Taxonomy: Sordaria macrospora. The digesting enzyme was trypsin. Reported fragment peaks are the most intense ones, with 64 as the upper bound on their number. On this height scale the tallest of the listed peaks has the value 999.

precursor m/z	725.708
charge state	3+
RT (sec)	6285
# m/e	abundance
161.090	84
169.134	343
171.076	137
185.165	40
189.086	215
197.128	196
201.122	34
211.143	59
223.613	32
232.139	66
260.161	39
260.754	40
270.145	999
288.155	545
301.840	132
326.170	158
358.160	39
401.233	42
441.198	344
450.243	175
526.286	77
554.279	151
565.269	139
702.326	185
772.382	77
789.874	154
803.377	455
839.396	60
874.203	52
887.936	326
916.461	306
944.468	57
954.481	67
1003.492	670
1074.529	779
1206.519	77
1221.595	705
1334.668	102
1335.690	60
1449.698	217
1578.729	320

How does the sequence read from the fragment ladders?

Precursor m/z = 725.708, charge = 3+, neutral mass = 2174.102 Da.

Stepping through the y ions from the C-terminus, beginning from water plus a proton (19.018):
y2 232.139: +213.121 = possibly G + R, or N + V
y4 450.243: +218.104 = possibly A + F
y5 565.269: +115.026 = D
y6 702.326: +137.057 = H
y7 803.377: +101.051 = T
y8 916.461: +113.084 = L/I
y9 1003.492: +87.031 = S
y10 1074.529: +71.037 = A
y11 1221.595: +147.066 = F
y12 1334.668: +113.073 = L/I
y13 1449.698: +115.030 = D
y14 1578.729: +129.031 = E
Between the last y ion and the whole peptide (MH+): 596.38 = an open gap

b series, reading in from the N-terminus, initial value a proton (1.007):
b2 189.086: +188.079 = possibly G + M, or S + T
b3 288.155: +99.069 = V
b4 401.233: +113.078 = L/I

Across the two ladders, b 401.233 to the complement of y 1578.729: 196.15 = an open gap

That gives {188.079}VL{196.15}EDLFASLTHD{218.104}{213.121}; these steps do not settle the rest. Any L could be I.

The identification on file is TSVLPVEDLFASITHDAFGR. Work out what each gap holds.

188.079 = TS (calculated 188.080)
196.15 = PV (calculated 196.121)
218.104 = AF (calculated 218.106)
213.121 = GR (calculated 213.123)
Total: 2174.101 Da calculated, 2174.102 Da from the precursor.

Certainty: very strong, 99%
Matched peaks:
y2: 232.139
y4: 450.243
y5: 565.269
y6: 702.326
y7: 803.377
y8: 916.461
y9: 1003.492
y10: 1074.529
y11: 1221.595
y12: 1334.668
y13: 1449.698
y14: 1578.729
y14^2: 789.874
y15^2: 839.396
y16^2: 887.936
y17^2: 944.468
b2: 189.086
b3: 288.155
b4: 401.233
b2-H2O: 171.076
b3-H2O: 270.145
a2: 161.090
a3: 260.161
int PV-CO: 169.134
int PV: 197.128
int SI: 201.122
int LP: 211.143
int PVE: 326.170
int EDL: 358.160
int PVED: 441.198
int PVEDL: 554.279